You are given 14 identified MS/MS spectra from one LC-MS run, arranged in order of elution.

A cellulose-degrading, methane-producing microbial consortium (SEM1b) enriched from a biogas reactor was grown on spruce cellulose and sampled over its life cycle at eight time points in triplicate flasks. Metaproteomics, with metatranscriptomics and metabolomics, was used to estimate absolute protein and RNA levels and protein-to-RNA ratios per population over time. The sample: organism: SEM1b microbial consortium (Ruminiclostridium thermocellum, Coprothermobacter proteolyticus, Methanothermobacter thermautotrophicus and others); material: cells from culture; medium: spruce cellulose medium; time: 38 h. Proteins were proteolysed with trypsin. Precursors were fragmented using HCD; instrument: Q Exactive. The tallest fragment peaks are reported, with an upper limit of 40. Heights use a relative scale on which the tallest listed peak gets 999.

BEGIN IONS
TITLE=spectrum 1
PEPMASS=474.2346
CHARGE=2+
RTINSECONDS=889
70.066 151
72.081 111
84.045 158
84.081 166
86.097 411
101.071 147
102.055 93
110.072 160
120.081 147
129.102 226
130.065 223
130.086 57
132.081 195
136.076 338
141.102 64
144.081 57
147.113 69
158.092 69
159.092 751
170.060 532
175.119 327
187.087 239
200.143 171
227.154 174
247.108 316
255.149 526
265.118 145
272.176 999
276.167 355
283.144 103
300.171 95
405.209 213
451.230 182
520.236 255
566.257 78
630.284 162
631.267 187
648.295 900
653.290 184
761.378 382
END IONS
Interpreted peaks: 175.119 = y1; 276.167 = y2; 405.209 = y3; 520.236 = y4; 648.295 = y5; 761.378 = y6; 300.171 = b2; 158.092 = y1-NH3; 630.284 = y5-H2O; 631.267 = y5-NH3; 272.176 = a2; 84.045 = immonium E-H2O; 86.097 = immonium L/I; 101.071 = immonium Q; 102.055 = immonium E; 159.092 = immonium W
Interpretation: WIQDETR, firm, 99%
Observed mass: 946.455 Da

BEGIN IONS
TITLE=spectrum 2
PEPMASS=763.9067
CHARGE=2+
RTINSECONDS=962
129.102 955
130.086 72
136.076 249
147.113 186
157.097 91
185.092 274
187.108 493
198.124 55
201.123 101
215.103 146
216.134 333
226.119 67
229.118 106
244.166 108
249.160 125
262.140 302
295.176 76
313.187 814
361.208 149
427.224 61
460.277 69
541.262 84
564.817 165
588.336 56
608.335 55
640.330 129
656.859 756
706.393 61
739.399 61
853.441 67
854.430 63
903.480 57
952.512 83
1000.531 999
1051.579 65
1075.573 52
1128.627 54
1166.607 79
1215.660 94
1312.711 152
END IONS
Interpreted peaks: 147.113 = y1; 262.140 = y2; 361.208 = y3; 460.277 = y4; 588.336 = y5; 903.480 = y8; 1000.531 = y9; 1128.627 = y10; 564.817 = y10^2; 1215.660 = y11; 608.335 = y11^2; 1312.711 = y12; 656.859 = y12^2; 706.393 = y13^2; 215.103 = b2; 1166.607 = b11; 129.102 = y1-H2O; 130.086 = y1-NH3; 187.108 = a2; 157.097 = int(PS-CO); 185.092 = int(PS); 198.124 = int(SK-H2O); 201.123 = int(EV-CO); 216.134 = int(SK); 229.118 = int(EV); 295.176 = int(PSK-H2O); 313.187 = int(PSK); 541.262 = int(PSEVQ); 640.330 = int(PSEVQV)
Interpretation: DVPSKPSEVQVVDK, firm, 99%
Observed mass: 1525.799 Da

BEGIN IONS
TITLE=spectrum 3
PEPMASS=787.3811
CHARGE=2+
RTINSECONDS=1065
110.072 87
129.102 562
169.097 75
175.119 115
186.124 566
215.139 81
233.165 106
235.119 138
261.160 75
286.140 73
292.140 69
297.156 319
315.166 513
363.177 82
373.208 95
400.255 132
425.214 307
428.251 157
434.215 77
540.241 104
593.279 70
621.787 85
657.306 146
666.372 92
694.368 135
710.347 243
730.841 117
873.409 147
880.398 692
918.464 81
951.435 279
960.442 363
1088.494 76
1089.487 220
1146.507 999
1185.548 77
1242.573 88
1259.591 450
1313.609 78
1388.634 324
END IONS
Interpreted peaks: 175.119 = y1; 880.398 = y7; 951.435 = y8; 1088.494 = y9; 1185.548 = y10; 593.279 = y10^2; 1242.573 = y11; 621.787 = y11^2; 1313.609 = y12; 657.306 = y12^2; 730.841 = y13^2; 261.160 = b2; 694.368 = b7; 233.165 = a2; 666.372 = a7; 292.140 = int(GPH); 363.177 = int(AGPH); 110.072 = immonium H
Interpretation: IFAGPHAPYTC(cam)SPR, good, 90%
Observed mass: 1572.748 Da

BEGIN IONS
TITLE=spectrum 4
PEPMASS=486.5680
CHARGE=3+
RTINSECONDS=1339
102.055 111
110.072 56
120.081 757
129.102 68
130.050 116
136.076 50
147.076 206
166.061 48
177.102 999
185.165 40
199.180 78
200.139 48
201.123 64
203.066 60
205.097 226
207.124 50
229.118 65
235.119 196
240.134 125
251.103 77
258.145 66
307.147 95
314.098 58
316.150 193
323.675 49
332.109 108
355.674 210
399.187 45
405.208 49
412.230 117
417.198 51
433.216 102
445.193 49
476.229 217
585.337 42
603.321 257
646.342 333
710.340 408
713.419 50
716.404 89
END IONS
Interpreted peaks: 476.229 = y4; 307.147 = y5^2; 710.340 = y6; 355.674 = y6^2; 405.208 = y7^2; 205.097 = b2; 412.230 = y4-CH4SO; 646.342 = y6-CH4SO; 323.675 = y6-CH4SO^2; 177.102 = a2; 201.123 = int(DL-CO); 203.066 = int(SD); 207.124 = int(PH-CO); 229.118 = int(DL); 235.119 = int(PH); 314.098 = int(ESD-H2O); 316.150 = int(SDL); 332.109 = int(ESD); 445.193 = int(ESDL); 102.055 = immonium E; 110.072 = immonium H; 120.081 = immonium F
Interpretation: GFESDLVPHPM(ox)GR, good, 90%
Observed mass: 1456.682 Da

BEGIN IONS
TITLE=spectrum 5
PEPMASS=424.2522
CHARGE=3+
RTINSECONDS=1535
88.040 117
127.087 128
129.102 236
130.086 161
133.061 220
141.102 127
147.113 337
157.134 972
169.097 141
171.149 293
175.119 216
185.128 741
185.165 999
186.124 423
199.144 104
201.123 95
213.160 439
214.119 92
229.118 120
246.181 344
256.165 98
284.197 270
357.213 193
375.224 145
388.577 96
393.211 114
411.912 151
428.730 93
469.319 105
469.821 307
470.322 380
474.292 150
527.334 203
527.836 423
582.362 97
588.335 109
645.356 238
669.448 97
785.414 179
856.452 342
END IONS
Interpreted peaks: 147.113 = y1; 246.181 = y2; 375.224 = y3; 474.292 = y4; 588.335 = y5; 645.356 = y6; 213.160 = b2; 284.197 = b3; 129.102 = y1-H2O; 130.086 = y1-NH3; 357.213 = y3-H2O; 785.414 = y8-H2O; 393.211 = y8-H2O^2; 856.452 = y9-H2O; 428.730 = y9-H2O^2; 185.165 = a2; 157.134 = int(LA-CO); 185.128 = int(LA); 186.124 = int(NV-CO); 201.123 = int(VE-CO); 214.119 = int(NV); 229.118 = int(VE); 256.165 = int(ALA)
Interpretation: VLALAGTGNVEVK, firm, 99%
Observed mass: 1269.735 Da

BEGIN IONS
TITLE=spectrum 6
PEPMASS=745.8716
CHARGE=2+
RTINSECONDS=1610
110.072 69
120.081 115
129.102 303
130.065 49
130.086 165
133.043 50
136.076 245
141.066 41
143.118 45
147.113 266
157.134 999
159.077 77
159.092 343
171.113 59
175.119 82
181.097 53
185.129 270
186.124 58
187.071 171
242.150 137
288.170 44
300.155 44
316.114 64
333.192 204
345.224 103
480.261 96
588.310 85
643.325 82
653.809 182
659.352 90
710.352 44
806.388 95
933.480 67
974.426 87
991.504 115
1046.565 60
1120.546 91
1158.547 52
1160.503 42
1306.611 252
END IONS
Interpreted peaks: 147.113 = y1; 333.192 = y2; 480.261 = y3; 643.325 = y4; 806.388 = y5; 991.504 = y7; 1120.546 = y8; 1306.611 = y10; 653.809 = y10^2; 710.352 = y11^2; 185.129 = b2; 242.150 = b3; 1158.547 = b10; 129.102 = y1-H2O; 130.086 = y1-NH3; 157.134 = a2; 143.118 = int(IG-CO); 159.077 = int(GE-CO); 171.113 = int(IG); 186.124 = int(GK); 187.071 = int(GE); 300.155 = int(IGE); 316.114 = int(GEE); 120.081 = immonium F; 136.076 = immonium Y; 159.092 = immonium W
Interpretation: AIGEEGKYYFWK, firm, 99%
Observed mass: 1489.729 Da

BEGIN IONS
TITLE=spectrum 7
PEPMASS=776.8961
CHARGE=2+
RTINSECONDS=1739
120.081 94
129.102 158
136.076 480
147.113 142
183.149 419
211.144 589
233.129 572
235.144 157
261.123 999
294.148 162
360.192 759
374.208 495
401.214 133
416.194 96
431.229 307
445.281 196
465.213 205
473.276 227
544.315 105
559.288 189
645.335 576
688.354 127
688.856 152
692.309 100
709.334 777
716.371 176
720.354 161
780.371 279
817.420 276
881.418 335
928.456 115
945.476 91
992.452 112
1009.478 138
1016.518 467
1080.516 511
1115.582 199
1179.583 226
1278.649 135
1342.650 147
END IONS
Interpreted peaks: 147.113 = y1; 294.148 = y2; 465.213 = y4; 709.334 = y6; 780.371 = y7; 881.418 = y8; 1009.478 = y9; 1080.516 = y10; 1179.583 = y11; 1342.650 = y12; 720.354 = y13^2; 211.144 = b2; 374.208 = b3; 473.276 = b4; 544.315 = b5; 129.102 = y1-H2O; 401.214 = y4-CH4SO; 645.335 = y6-CH4SO; 692.309 = y6-NH3; 716.371 = y7-CH4SO; 817.420 = y8-CH4SO; 945.476 = y9-CH4SO; 992.452 = y9-NH3; 1016.518 = y10-CH4SO; 1115.582 = y11-CH4SO; 1278.649 = y12-CH4SO; 688.354 = y13-CH4SO^2; 183.149 = a2; 445.281 = a4; 233.129 = int(PY-CO); 261.123 = int(PY); 360.192 = int(PYV); 416.194 = int(PFGN); 431.229 = int(PYVA); 559.288 = int(PYVAQ); 120.081 = immonium F; 136.076 = immonium Y; 688.856 = y13-CH4SO^2+i
Interpretation: IPYVAQTAPFGNM(ox)K, firm, 99%
Observed mass: 1551.778 Da

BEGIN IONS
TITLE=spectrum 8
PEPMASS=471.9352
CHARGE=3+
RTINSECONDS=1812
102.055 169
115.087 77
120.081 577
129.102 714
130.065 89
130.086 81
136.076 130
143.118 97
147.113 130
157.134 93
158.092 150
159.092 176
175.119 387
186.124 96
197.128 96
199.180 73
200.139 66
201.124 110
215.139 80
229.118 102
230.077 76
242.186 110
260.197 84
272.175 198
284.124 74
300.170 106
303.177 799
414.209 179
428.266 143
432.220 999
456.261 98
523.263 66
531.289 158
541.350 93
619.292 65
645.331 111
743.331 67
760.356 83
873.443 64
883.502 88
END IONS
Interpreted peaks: 175.119 = y1; 303.177 = y3; 432.220 = y4; 531.289 = y5; 645.331 = y6; 760.356 = y7; 873.443 = y8; 242.186 = b2; 428.266 = b3; 541.350 = b4; 883.502 = b7; 158.092 = y1-NH3; 414.209 = y4-H2O; 743.331 = y7-NH3; 201.124 = int(LD-CO); 229.118 = int(LD); 230.077 = int(DN); 272.175 = int(WI-CO); 300.170 = int(WI); 102.055 = immonium E; 159.092 = immonium W
Interpretation: IKWILDNVEGAR, firm, 98%
Observed mass: 1412.784 Da

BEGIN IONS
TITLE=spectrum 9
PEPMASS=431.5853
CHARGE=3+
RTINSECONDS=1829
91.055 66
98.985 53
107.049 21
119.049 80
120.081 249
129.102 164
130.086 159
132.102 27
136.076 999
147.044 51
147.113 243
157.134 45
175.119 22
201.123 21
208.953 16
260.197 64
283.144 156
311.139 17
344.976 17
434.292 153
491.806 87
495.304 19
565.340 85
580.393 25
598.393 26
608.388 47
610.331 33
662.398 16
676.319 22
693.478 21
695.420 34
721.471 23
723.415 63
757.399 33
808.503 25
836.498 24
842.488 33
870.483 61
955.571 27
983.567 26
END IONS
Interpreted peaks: 147.113 = y1; 260.197 = y2; 598.393 = y6; 434.292 = y8^2; 491.806 = y9^2; 565.340 = y10^2; 311.139 = b2; 129.102 = y1-H2O; 130.086 = y1-NH3; 283.144 = a2; 120.081 = immonium F; 136.076 = immonium Y
Interpretation: YFDLRPAGIIK, firm, 99%
Observed mass: 1291.734 Da

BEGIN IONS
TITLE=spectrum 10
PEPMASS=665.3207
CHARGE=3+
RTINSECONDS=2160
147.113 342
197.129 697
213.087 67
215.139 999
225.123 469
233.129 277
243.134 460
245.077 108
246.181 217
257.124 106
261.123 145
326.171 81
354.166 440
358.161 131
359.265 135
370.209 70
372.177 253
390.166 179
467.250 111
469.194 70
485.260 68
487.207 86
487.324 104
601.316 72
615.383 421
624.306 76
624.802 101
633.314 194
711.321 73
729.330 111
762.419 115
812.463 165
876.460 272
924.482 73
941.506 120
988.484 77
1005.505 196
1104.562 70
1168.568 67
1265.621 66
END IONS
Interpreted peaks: 147.113 = y1; 246.181 = y2; 359.265 = y3; 487.324 = y4; 615.383 = y6; 762.419 = y7; 876.460 = y8; 1005.505 = y9; 1168.568 = y10; 1265.621 = y11; 633.314 = y11^2; 243.134 = b2; 372.177 = b3; 485.260 = b4; 729.330 = b6; 812.463 = y8-CH4SO; 941.506 = y9-CH4SO; 988.484 = y9-NH3; 1104.562 = y10-CH4SO; 601.316 = y11-CH4SO^2; 624.306 = y11-H2O^2; 624.802 = y11-NH3^2; 225.123 = b2-H2O; 354.166 = b3-H2O; 467.250 = b4-H2O; 711.321 = b6-H2O; 215.139 = a2; 213.087 = int(DP); 233.129 = int(PY-CO); 245.077 = int(ED); 257.124 = int(GAQ); 261.123 = int(PY); 358.161 = int(LED); 370.209 = int(GAQL); 390.166 = int(PYE); 487.207 = int(ELED)
Interpretation: EIELEDPYENM(ox)GAQLVK, firm, 99%
Observed mass: 1992.940 Da

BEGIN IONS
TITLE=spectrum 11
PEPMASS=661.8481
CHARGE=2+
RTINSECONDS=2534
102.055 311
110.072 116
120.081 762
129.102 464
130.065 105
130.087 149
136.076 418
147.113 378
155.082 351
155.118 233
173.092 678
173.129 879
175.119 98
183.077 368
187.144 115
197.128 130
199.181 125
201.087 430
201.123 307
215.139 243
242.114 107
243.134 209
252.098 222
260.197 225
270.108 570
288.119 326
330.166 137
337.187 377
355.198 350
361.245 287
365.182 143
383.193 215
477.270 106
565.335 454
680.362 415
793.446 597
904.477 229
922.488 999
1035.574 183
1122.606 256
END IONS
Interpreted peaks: 147.113 = y1; 260.197 = y2; 361.245 = y3; 565.335 = y5; 680.362 = y6; 793.446 = y7; 922.488 = y8; 1035.574 = y9; 1122.606 = y10; 201.087 = b2; 288.119 = b3; 129.102 = y1-H2O; 130.087 = y1-NH3; 904.477 = y8-H2O; 183.077 = b2-H2O; 270.108 = b3-H2O; 383.193 = b4-H2O; 102.055 = a1; 173.092 = a2; 173.129 = int(SI-CO); 187.144 = int(TL-CO); 197.128 = int(TL-H2O); 201.123 = int(SI); 215.139 = int(TL); 243.134 = int(IE); 330.166 = int(SIE); 120.081 = immonium F
Interpretation: EASIELDGFTLK, firm, 99%
Observed mass: 1321.682 Da

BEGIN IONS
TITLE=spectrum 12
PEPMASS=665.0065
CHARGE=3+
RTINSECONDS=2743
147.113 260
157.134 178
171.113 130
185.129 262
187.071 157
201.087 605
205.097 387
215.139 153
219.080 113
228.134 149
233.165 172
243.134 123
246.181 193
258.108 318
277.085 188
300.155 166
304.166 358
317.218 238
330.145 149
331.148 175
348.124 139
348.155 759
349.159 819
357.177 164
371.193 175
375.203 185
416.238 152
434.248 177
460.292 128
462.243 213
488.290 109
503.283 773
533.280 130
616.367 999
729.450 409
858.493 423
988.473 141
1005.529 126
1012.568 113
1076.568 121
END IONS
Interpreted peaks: 147.113 = y1; 246.181 = y2; 317.218 = y3; 503.283 = y5; 616.367 = y6; 729.450 = y7; 858.493 = y8; 1005.529 = y9; 1076.568 = y10; 205.097 = b2; 304.166 = b3; 375.203 = b4; 488.290 = b5; 988.473 = b10; 1012.568 = y10-CH4SO; 460.292 = a5; 157.134 = int(AL-CO); 171.113 = int(VA); 185.129 = int(AL); 187.071 = int(GE); 201.087 = int(EA); 215.139 = int(LE-CO); 219.080 = int(AM(ox)); 228.134 = int(GVA); 243.134 = int(LE); 258.108 = int(GEA); 277.085 = int(M(ox)E); 300.155 = int(IGE); 348.124 = int(EAM(ox)); 357.177 = int(LEN); 371.193 = int(IGEA)
Interpretation: FGVALENGEAM(ox)EIIGEAVK, firm, 99%
Observed mass: 1991.998 Da

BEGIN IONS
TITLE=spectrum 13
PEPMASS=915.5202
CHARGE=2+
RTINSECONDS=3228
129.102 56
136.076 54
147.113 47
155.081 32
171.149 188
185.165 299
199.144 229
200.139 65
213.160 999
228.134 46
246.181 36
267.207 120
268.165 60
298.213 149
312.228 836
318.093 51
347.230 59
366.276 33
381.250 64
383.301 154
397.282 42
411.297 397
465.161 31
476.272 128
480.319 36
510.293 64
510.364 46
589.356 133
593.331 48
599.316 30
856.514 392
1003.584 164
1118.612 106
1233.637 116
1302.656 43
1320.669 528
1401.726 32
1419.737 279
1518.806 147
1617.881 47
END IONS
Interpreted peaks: 147.113 = y1; 246.181 = y2; 347.230 = y3; 476.272 = y4; 589.356 = y5; 856.514 = y8; 1003.584 = y9; 1118.612 = y10; 1233.637 = y11; 1320.669 = y12; 1419.737 = y13; 1518.806 = y14; 1617.881 = y15; 213.160 = b2; 312.228 = b3; 411.297 = b4; 510.364 = b5; 129.102 = y1-H2O; 1302.656 = y12-H2O; 1401.726 = y13-H2O; 185.165 = a2; 383.301 = a4; 155.081 = int(PG); 171.149 = int(VV-CO); 199.144 = int(VV); 268.165 = int(PGI); 298.213 = int(VVV); 318.093 = int(SDD); 381.250 = int(PGII); 465.161 = int(SDDF); 510.293 = int(PGIIE)
Interpretation: VLVVVSDDFPGIIETVK, firm, 99%
Observed mass: 1829.026 Da

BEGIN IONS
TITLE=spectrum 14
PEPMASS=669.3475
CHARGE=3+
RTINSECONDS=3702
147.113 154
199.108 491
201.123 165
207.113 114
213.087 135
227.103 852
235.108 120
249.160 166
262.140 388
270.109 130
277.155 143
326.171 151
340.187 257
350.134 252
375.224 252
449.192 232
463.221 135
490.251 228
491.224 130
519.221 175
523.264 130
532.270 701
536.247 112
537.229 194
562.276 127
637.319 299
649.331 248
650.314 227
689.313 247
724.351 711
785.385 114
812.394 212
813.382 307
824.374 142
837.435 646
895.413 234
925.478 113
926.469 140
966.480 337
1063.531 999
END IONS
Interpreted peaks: 147.113 = y1; 262.140 = y2; 375.224 = y3; 490.251 = y4; 637.319 = y5; 724.351 = y6; 837.435 = y7; 966.480 = y8; 1063.531 = y9; 532.270 = y9^2; 523.264 = y9-H2O^2; 536.247 = b6-H2O; 537.229 = b6-NH3; 649.331 = b7-H2O; 650.314 = b7-NH3; 812.394 = b8-H2O; 813.382 = b8-NH3; 925.478 = b9-H2O; 926.469 = b9-NH3; 199.108 = int(PE-CO); 201.123 = int(LS); 207.113 = int(SF-CO); 213.087 = int(PD); 227.103 = int(PE); 235.108 = int(SF); 249.160 = int(IY-CO); 270.109 = int(GPD); 277.155 = int(IY); 326.171 = int(PDL); 340.187 = int(LPE); 350.134 = int(SFD); 463.221 = int(LSFD); 689.313 = int(PELSFD)
Interpretation: GNGPDLIYLPELSFDIDK, firm, 99%
Observed mass: 2005.021 Da